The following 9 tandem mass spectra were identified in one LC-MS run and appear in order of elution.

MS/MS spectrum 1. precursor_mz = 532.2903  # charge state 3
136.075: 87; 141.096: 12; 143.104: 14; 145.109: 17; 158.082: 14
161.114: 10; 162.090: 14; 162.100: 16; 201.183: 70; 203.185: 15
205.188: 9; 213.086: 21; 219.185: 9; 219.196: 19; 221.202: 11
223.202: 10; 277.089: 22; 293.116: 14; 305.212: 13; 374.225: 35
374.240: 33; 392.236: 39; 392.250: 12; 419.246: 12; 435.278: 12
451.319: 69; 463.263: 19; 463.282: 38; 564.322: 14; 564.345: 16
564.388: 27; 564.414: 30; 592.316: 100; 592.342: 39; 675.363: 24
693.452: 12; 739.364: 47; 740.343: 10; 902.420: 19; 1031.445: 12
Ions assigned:
* 592.316 = b3
* 136.075 = immonium Y
* 451.319 = y1
* 739.364 = b4
* 463.282 = b2
* 564.414 = y2
* 675.363 = b4-CH4SO
* 277.089 = int EM[Oxidation]
* 902.420 = b5
* 564.322 = a3
* 293.116 = int YE
* 305.212 = tag ion
* 435.278 = a2
* 392.250 = b1
* 1031.445 = b6
* 693.452 = y3
Suggested sequence: [iTRAQ8plex]-SAEM[Oxidation]YELK[iTRAQ8plex] (99%)
PTMs: an iTRAQ 8-plex tag on the N-terminus, oxidation on M4 and an iTRAQ 8-plex tag on K8
Calculated monoisotopic mass: 1593.8534 Da
Intensity explained: 52%
Protein's organism: Thermococcus eurythermalis
Observed mass: 1593.849 Da

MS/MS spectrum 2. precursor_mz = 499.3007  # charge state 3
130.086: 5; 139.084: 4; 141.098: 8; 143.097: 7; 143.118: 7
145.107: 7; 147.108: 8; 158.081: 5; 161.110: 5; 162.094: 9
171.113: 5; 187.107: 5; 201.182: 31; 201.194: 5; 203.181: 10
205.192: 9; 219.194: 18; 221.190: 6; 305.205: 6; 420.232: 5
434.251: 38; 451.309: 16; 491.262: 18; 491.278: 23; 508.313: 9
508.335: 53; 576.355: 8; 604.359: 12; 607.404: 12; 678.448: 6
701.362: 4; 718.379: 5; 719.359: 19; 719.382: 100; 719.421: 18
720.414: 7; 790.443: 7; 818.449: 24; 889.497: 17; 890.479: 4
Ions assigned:
* 719.382 = b4
* 508.335 = y2
* 434.251 = b1
* 818.449 = b5
* 491.278 = b2
* 889.497 = b6
* 451.309 = y1
* 607.404 = y3
* 604.359 = b3
* 576.355 = a3
* 143.118 = int GI-CO
* 305.205 = tag ion
* 678.448 = y4
* 171.113 = int GI
* 701.362 = b4-H2O
Suggested sequence: [iTRAQ8plex]-EGIDVAVGK[iTRAQ8plex] (99%)
PTMs: an iTRAQ 8-plex tag on the N-terminus and an iTRAQ 8-plex tag on K9
Calculated monoisotopic mass: 1494.8867 Da
Intensity explained: 59%
Protein's organism: Thermococcus eurythermalis
Observed mass: 1494.880 Da

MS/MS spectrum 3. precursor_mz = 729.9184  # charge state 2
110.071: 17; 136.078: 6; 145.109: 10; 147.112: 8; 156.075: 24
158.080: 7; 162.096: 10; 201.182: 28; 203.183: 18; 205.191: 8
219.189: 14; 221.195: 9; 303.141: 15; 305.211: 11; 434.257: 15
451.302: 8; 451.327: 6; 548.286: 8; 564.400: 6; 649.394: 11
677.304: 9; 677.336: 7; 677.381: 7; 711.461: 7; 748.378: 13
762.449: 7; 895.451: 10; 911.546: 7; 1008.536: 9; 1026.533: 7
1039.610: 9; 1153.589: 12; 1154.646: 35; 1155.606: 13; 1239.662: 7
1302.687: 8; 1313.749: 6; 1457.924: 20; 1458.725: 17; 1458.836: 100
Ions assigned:
* 1458.836 = parent
* 434.257 = b1
* 748.378 = b4
* 305.211 = tag ion
* 895.451 = b5
* 1008.536 = b6
* 548.286 = b2
* 911.546 = y5
* 677.336 = b3
* 711.461 = y3
* 451.327 = y1
* 564.400 = y2
Suggested sequence: [iTRAQ8plex]-ENEAFLK[iTRAQ8plex] (99%)
PTMs: an iTRAQ 8-plex tag on the N-terminus and an iTRAQ 8-plex tag on K7
Calculated monoisotopic mass: 1457.8340 Da
Intensity explained: 36%
Protein's organism: Thermococcus eurythermalis
Observed mass: 1457.822 Da

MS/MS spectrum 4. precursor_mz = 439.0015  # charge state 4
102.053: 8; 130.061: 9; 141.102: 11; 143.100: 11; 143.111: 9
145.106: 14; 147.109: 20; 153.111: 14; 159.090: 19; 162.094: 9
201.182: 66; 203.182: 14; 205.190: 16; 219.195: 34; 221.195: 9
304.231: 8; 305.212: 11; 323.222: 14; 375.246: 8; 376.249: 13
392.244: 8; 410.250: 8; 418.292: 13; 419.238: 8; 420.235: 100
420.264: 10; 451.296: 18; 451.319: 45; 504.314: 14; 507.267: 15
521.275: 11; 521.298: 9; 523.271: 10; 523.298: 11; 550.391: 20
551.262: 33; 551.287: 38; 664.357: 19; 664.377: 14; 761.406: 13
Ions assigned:
* 451.319 = y1
* 550.391 = y2
* 504.314 = b2
* 761.406 = b4
* 376.249 = b1
* 305.212 = tag ion
* 102.053 = immonium E
Suggested sequence: [iTRAQ8plex]-AQQEAEELVK[iTRAQ8plex] (90%)
PTMs: an iTRAQ 8-plex tag on the N-terminus and an iTRAQ 8-plex tag on K10
Calculated monoisotopic mass: 1751.9879 Da
Intensity explained: 17%
Protein's organism: Thermococcus eurythermalis
Observed mass: 1751.977 Da

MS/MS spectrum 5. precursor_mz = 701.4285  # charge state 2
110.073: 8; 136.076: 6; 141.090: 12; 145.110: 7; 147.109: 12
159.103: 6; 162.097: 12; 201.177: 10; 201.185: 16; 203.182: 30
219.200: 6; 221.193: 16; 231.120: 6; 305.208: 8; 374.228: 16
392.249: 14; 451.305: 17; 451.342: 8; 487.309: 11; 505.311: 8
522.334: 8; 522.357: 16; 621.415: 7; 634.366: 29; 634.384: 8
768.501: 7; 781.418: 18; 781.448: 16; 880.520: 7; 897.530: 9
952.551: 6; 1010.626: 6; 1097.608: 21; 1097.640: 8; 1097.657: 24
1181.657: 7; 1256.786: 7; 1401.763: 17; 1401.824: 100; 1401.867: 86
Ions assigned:
* 1401.867 = parent
* 634.366 = b3
* 451.305 = y1
* 522.357 = y2
* 781.448 = b4
* 392.249 = b1
* 487.309 = b2-H2O
* 897.530 = y5
* 305.208 = tag ion
* 505.311 = b2
* 768.501 = y4
* 621.415 = y3
* 880.520 = b5
* 1010.626 = y6
Suggested sequence: [iTRAQ8plex]-SLEFVAK[iTRAQ8plex] (99%)
PTMs: an iTRAQ 8-plex tag on the N-terminus and an iTRAQ 8-plex tag on K7
Calculated monoisotopic mass: 1400.8489 Da
Intensity explained: 38%
Protein's organism: Thermococcus eurythermalis
Observed mass: 1400.842 Da

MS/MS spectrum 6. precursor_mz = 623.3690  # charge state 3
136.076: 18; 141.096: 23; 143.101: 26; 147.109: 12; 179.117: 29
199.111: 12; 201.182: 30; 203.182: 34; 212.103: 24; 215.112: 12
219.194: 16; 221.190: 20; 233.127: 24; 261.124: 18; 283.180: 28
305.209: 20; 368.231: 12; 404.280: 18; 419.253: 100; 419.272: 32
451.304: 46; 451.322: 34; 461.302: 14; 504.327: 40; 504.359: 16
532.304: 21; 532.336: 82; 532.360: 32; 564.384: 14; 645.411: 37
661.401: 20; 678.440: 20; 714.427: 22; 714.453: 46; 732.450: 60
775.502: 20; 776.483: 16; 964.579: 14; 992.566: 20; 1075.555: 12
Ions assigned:
* 419.253 = b1
* 532.336 = b2
* 732.450 = b4
* 212.103 = int PN
* 233.127 = int PY-CO
* 992.566 = b6
* 305.209 = tag ion
* 678.440 = y3
* 136.076 = immonium Y
* 261.124 = int PY
* 964.579 = a6
Suggested sequence: [iTRAQ8plex]-NILSPYTPNIK[iTRAQ8plex] (99%)
PTMs: an iTRAQ 8-plex tag on the N-terminus and an iTRAQ 8-plex tag on K11
Calculated monoisotopic mass: 1867.1029 Da
Intensity explained: 37%
Protein's organism: Thermococcus eurythermalis
Observed mass: 1867.085 Da

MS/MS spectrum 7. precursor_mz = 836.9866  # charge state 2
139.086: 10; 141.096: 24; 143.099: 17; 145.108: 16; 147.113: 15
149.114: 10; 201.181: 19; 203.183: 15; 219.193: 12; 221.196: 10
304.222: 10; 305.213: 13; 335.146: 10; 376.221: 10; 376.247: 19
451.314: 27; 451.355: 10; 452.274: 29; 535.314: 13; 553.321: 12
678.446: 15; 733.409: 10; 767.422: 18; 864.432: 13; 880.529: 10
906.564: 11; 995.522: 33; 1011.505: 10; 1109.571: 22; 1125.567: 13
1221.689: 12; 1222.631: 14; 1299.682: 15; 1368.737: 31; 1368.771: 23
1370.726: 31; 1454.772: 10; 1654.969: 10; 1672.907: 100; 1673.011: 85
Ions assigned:
* 995.522 = b6
* 452.274 = b1
* 451.314 = y1
* 1109.571 = b7
* 767.422 = b4
* 678.446 = y3
* 1222.631 = b8
* 305.213 = tag ion
* 535.314 = b2-H2O
* 1221.689 = y8
* 553.321 = b2
* 906.564 = y5
* 880.529 = b5
Suggested sequence: [iTRAQ8plex]-FTVDIDNIK[iTRAQ8plex] (99%)
PTMs: an iTRAQ 8-plex tag on the N-terminus and an iTRAQ 8-plex tag on K9
Calculated monoisotopic mass: 1671.9657 Da
Intensity explained: 29%
Protein's organism: Thermococcus eurythermalis
Observed mass: 1671.959 Da

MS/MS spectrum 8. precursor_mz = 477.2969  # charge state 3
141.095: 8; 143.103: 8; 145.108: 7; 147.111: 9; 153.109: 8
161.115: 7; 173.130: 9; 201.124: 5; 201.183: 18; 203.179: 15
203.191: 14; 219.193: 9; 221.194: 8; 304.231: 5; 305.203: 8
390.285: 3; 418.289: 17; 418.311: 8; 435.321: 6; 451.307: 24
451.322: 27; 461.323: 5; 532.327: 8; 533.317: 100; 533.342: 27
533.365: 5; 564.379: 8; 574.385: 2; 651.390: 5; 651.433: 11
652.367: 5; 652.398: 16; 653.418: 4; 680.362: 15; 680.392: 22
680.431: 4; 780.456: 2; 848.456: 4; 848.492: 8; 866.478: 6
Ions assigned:
* 533.317 = b2
* 451.322 = y1
* 680.392 = b3
* 418.289 = b1
* 652.398 = a3
* 651.433 = y3
* 173.130 = int SL-CO
* 564.379 = y2
* 848.492 = b5-H2O
* 866.478 = b5
* 201.124 = int SL
* 390.285 = a1
Suggested sequence: [iTRAQ8plex]-LDFVSLK[iTRAQ8plex] (99%)
PTMs: an iTRAQ 8-plex tag on the N-terminus and an iTRAQ 8-plex tag on K7
Calculated monoisotopic mass: 1428.8802 Da
Intensity explained: 48%
Protein's organism: Thermococcus eurythermalis
Observed mass: 1428.869 Da

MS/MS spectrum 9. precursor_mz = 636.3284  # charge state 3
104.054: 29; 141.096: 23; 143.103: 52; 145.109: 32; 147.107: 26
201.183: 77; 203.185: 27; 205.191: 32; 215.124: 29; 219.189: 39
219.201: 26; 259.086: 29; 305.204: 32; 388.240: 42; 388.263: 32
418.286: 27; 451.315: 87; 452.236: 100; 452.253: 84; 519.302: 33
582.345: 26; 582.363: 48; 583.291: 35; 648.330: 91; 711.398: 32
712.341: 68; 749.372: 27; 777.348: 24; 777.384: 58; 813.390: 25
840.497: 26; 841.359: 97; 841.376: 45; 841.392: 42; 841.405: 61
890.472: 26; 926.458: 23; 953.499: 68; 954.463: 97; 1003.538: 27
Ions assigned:
* 954.463 = b5
* 648.330 = b3-CH4SO
* 451.315 = y1
* 452.253 = b1
* 953.499 = y5
* 712.341 = b3
* 777.384 = b4-CH4SO
* 582.363 = y2
* 841.376 = b4
* 583.291 = b2
* 711.398 = y3
* 104.054 = immonium M
* 1003.538 = b6-CH4SO
* 890.472 = b5-CH4SO
* 813.390 = a4
* 926.458 = a5
Suggested sequence: [iTRAQ8plex]-M[Oxidation]MEELLEEMK[iTRAQ8plex] (95%)
PTMs: an iTRAQ 8-plex tag on the N-terminus, oxidation on M1 and an iTRAQ 8-plex tag on K10
Calculated monoisotopic mass: 1905.9711 Da
Intensity explained: 47%
Protein's organism: Thermococcus eurythermalis
Observed mass: 1905.963 Da

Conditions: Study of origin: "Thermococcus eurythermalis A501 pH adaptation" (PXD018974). Taxonomy: Thermococcus eurythermalis. Recorded for this sample: strain: A501; material: cells; medium: Thermococcales rich medium; time: mid-exponential phase; mixed conditions: pH 4, pH 7 (control), pH 9; genome: CP008887-CP008888. The sample was digested using trypsin. Spectra from TripleTOF 5600.